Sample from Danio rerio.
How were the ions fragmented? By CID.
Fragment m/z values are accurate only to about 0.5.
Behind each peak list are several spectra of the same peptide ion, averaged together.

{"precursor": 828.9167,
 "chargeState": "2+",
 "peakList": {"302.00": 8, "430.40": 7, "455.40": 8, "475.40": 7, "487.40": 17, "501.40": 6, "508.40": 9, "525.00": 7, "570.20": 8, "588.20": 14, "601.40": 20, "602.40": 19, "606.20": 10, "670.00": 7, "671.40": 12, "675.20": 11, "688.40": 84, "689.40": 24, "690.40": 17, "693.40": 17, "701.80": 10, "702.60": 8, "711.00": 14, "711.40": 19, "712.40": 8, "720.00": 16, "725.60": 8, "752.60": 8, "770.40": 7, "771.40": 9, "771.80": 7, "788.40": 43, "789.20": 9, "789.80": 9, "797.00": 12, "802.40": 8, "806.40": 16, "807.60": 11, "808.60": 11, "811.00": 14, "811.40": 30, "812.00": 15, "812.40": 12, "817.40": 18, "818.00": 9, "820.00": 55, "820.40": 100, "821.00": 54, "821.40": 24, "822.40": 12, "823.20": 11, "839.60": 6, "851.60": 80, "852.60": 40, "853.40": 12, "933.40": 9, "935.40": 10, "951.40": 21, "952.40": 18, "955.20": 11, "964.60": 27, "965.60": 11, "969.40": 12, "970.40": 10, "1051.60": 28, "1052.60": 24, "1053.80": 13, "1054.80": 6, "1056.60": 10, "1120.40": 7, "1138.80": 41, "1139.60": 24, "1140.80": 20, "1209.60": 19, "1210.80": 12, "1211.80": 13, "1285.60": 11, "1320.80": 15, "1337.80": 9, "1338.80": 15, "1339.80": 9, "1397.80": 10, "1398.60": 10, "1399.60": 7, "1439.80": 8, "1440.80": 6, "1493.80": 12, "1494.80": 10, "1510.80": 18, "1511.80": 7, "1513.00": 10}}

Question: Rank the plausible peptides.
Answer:
- M[+15.9949]ATQASSLYSNNIIK | high

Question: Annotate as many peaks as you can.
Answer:
b4-18 430.40
y4 487.40
b5-18 501.40
b6-18 588.20
y5 601.40
b6 606.20
y6-17 671.40
y6 688.40
y6 M+1 689.40
b7 693.40
y13^2 720.00
b8-18 788.40
b8 806.40
p-18^2 820.40
y7 851.60
y7 M+1 852.60
b9-18 951.40
y8 964.60
y8 M+1 965.60
b9 969.40
y9 1051.60
y9 M+1 1052.60
b10 1056.60
y10 1138.80
y11 1209.60
y12 1337.80
b13 1397.80
b14-17 1493.80
b14-17 M+1 1494.80
b14 1510.80
b14 M+1 1511.80

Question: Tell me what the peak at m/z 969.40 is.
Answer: The signal at m/z 969.40 corresponds to b9, namely the first 9 residues (MATQASSLY), charge 1+.